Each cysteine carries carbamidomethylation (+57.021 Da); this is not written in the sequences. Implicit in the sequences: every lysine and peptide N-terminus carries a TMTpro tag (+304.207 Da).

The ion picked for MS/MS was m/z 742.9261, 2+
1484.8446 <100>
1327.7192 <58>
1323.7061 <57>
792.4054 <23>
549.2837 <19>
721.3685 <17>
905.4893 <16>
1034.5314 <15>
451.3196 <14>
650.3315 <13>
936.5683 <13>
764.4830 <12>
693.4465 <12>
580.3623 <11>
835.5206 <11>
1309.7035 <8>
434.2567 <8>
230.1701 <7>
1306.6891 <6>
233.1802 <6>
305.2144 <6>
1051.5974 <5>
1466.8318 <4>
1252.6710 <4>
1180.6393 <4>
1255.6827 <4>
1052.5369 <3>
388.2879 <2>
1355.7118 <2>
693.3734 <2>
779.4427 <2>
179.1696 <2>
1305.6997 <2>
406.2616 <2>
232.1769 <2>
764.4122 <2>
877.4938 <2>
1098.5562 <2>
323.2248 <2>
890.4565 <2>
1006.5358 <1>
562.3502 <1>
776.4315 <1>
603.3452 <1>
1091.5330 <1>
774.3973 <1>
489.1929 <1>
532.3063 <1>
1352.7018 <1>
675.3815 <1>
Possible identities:
1) EDTAALEK - confident
Formula: C52[13C]14H111N11[15N]4O22
Theoretical neutral mass: 1483.8379 Da
Intensity explained: 62%
Bonds covered: 7 of 7
Organism: Rattus norvegicus
Residues whose order the peaks leave open: none
Fragment annotation:
- whole tag, 305.2144
- a1, 406.2616
- b1, 434.2567
- y1, 451.3196
- b2, 549.2837
- y2-H2O, 562.3502
- y2, 580.3623
- b3, 650.3315
- a4, 693.3734
- y3, 693.4465
- b4, 721.3685
- a5, 764.4122
- y4, 764.4830
- b5-H2O, 774.3973
- b5, 792.4054
- y5, 835.5206
- a6, 877.4938
- b6, 905.4893
- y6, 936.5683
- a7, 1006.5358
- b7, 1034.5314
- y7, 1051.5974
- prec, 1484.8446

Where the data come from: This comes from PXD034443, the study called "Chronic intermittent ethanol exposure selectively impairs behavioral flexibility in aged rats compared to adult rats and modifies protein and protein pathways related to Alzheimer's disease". Sample origin: Rattus norvegicus. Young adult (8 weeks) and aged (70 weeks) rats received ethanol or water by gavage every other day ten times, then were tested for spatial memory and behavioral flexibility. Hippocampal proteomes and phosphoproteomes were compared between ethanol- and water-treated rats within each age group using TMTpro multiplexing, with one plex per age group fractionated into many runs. Recorded for this sample: material: hippocampus; time: aged (70 weeks old at start); tmt mix: ethanol gavage and water gavage rats; fraction: 14. Proteins were cut into peptides with trypsin. Instrument for these spectra: Q Exactive HF.